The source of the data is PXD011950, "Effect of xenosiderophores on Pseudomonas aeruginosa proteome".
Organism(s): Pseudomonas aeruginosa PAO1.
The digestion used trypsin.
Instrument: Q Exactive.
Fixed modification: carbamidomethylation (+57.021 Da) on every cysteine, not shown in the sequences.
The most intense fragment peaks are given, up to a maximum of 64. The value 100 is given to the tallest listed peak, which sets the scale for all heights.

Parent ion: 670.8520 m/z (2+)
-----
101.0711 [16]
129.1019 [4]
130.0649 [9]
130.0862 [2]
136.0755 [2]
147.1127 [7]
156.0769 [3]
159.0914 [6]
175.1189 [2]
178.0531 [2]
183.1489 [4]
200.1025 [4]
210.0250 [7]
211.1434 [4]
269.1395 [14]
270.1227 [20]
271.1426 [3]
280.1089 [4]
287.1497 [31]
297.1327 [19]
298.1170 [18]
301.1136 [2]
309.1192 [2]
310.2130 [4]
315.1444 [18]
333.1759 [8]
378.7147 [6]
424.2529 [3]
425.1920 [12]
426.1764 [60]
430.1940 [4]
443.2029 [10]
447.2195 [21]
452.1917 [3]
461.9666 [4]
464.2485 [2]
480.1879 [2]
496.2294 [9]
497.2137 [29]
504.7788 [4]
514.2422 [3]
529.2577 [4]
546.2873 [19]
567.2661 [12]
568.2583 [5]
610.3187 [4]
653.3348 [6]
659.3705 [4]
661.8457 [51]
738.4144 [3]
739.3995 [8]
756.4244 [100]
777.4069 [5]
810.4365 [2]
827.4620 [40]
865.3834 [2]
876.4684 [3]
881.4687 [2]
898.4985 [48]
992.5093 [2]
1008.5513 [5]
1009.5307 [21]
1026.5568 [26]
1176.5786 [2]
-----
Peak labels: a1 101.0711, y1-H2O 129.1019, y1-NH3 130.0862, y1 147.1127, immonium W 159.0914, internal PI-CO 183.1489, internal QA 200.1025, internal PI 211.1434, a2 287.1497, b2-H2O 297.1327, b2-NH3 298.1170, internal NGE 301.1136, internal PIV 310.2130, b2 315.1444, y3 333.1759, y7 2+ 378.7147, internal PIVN 424.2529, b3-H2O 425.1920, b3-NH3 426.1764, y4-NH3 430.1940, b3 443.2029, y4 447.2195, b4-H2O 496.2294, b4-NH3 497.2137, y10-H2O 2+ 504.7788, b4 514.2422, y5-NH3 529.2577, y5 546.2873, b5-H2O 567.2661, internal PIVNGE 610.3187, y6 659.3705, precursor-H2O 2+ 661.8457, y7-H2O 738.4144, y7-NH3 739.3995, y7 756.4244, b7-H2O 777.4069, y8-NH3 810.4365, y8 827.4620, b8-H2O 876.4684, y9-NH3 881.4687, y9 898.4985, y10-H2O 1008.5513, y10-NH3 1009.5307, y10 1026.5568, b11-H2O 1176.5786
Proposed peptide: QWQAAPIVNGEK
Estimated confidence: firm
Modifications: none
Chemical formula: C60H93N17O18
Monoisotopic mass: 1339.6884 Da
Precursor mass error: +0.7 ppm
Protein: Bifunctional protein PutA (putA, Q9I5F6)
Taxon: Pseudomonas aeruginosa
Neutral mass: 1339.689 Da
Residues whose order the peaks leave open: Q1-W2, G10-E11